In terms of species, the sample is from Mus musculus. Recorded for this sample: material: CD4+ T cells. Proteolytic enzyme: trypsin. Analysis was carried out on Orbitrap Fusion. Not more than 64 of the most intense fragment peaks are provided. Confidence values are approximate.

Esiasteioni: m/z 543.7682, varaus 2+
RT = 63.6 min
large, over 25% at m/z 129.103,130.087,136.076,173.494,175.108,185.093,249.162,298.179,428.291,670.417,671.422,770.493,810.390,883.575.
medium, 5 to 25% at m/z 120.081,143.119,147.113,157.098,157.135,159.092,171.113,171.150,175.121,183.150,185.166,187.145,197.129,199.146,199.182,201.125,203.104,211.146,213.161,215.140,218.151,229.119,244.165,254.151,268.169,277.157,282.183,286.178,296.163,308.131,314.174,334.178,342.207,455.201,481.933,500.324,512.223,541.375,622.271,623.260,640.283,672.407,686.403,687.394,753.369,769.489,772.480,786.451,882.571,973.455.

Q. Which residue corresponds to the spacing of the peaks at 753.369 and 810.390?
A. The spacing of 57.021 matches glycine (G), whose residue mass is 57.021.

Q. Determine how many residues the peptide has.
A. 9 residues long.

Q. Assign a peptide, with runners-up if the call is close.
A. LYGIQGFC[Carboxymethyl]K
P(correct): 0.99

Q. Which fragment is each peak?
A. 810.390 y7; 136.076 immonium Y; 249.162 a2; 129.103 y1-H2O; 130.087 y1-NH3; 973.455 y8; 512.223 y4; 120.081 immonium F; 623.260 y5-NH3; 147.113 y1; 640.283 y5; 277.157 b2; 334.178 b3; 308.131 y2; 455.201 y3; 753.369 y6
Likely interfering peptide: TTLVELPIAK (2+), giving 203.104 b2; 218.151 y2; 428.291 y4; 541.375 y5; 670.417 y6; 769.489 y7; 882.571 y8